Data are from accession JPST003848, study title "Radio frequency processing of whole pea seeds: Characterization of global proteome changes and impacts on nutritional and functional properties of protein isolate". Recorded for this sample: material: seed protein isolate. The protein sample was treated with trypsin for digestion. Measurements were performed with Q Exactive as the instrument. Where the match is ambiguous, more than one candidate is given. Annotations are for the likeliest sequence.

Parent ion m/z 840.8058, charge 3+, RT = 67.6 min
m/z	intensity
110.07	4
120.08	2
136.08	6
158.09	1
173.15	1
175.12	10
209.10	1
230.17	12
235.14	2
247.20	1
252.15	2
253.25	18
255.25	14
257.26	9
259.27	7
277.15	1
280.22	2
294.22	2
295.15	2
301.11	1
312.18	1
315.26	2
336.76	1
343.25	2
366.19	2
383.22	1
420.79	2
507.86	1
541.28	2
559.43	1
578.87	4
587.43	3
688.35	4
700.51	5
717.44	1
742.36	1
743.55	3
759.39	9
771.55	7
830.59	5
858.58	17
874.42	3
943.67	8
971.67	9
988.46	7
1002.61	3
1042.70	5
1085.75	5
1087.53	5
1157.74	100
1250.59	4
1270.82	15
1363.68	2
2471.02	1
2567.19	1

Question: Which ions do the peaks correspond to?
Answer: 175.12 y1 +R, 312.18 y2 +H, 383.22 y3 +A, 541.28 y5 +GT, 688.35 y6 +F, 759.39 y7 +A, 874.42 y8 +D, 988.46 y9 +N, 1087.53 y10 +V, 1250.59 y11 +Y, 1363.68 y12 +L, 587.43 b1 +(tmt)-K(tmt), 294.22 b1++, 700.51 b2 +L, 771.55 b3 +A, 858.58 b4 +S, 971.67 b5 +L, 1042.70 b6 +A, 1157.74 b7 +D, 1270.82 b8 +L, 717.44 b9++ +Y, 158.09 y1-NH3, 295.15 y2-NH3, 366.19 y3-NH3, 742.36 y7-NH3, 420.79 b4-H2O++, 559.43 a1, 743.55 a3, 830.59 a4, 943.67 a5, 209.10 int. AH, 277.15 int. LY, 301.11 int. NDA, 110.07 Imm-H, 120.08 Imm-F, 136.08 Imm-Y, 230.17 tag ion

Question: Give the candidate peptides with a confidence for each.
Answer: (tmt)-K(tmt)LASLADLYVNDAFGTAHR, probability 99%